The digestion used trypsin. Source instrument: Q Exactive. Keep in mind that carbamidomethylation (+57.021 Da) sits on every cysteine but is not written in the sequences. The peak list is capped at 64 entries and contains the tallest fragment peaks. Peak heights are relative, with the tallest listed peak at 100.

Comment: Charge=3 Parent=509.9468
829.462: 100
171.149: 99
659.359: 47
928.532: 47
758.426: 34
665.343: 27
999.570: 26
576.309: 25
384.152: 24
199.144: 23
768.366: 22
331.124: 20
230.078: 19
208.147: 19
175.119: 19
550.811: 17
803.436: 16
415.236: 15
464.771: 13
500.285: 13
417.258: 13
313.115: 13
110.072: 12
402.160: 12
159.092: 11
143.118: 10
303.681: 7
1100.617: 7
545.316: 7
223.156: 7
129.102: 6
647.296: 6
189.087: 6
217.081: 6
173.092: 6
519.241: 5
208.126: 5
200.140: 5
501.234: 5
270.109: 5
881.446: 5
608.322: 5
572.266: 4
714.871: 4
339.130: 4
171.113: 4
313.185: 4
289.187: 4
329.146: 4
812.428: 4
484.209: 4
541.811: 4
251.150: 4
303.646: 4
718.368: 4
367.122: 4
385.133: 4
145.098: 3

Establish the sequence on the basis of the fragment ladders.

The precursor appears at m/z 509.9468 with charge 3+; its neutral mass is 1526.819 Da.

With water plus a proton (19.018) as the starting point, the y ladder from the C-terminus reads:
y1 175.119: +156.101 = R
y ion 417.258: +242.139 = maybe E + L/I, or K + N; order not shown
y ion 545.316: +128.058 = Q
y ion 659.359: +114.043 = N
y ion 758.426: +99.067 = V
y ion 829.462: +71.036 = A
y ion 928.532: +99.070 = V
y ion 999.570: +71.038 = A
y ion 1100.617: +101.047 = T
Between the last y ion and the whole peptide (MH+): 427.21 = a gap that this step does not resolve

b ions in order from the N-terminus, measured from a proton (1.007):
b2 199.144: +198.137 = perhaps V + V
b3 313.185: +114.041 = N

Given the precursor mass, the b ion at 313.185 and the y ion at 1100.617 break bonds that are 115.03 apart: D

So far the sequence reads <gap 198.137>NDTAVAVNQ<gap 242.139>R, with masses in place of the unread parts.

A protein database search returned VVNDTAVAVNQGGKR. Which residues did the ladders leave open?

Gap 198.137 -> VV (198.137)
Gap 242.139 -> GGK (242.138)
Its calculated mass is 1526.817 Da, and the precursor gives 1526.819.

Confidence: 0.99
Assigned peaks: 143.12 [int AV-28], 145.10 [int TA-28], 171.11 [int AV], 171.15 [a2], 173.09 [int TA], 175.12 [y1], 189.09 [int DT-28], 199.14 [b2], 217.08 [int DT], 230.08 [int ND], 313.12 [int NDT-18], 313.19 [b3], 329.15 [int VND], 331.12 [int NDT], 402.16 [int NDTA], 415.24 [y8^2+], 417.26 [y4], 464.77 [y9^2+], 500.29 [y10^2+], 541.81 [y11-18^2+], 545.32 [y5], 550.81 [y11^2+], 608.32 [y12^2+], 659.36 [y6], 665.34 [y13^2+], 758.43 [y7], 812.43 [y8-17], 829.46 [y8], 928.53 [y9], 999.57 [y10], 1100.62 [y11]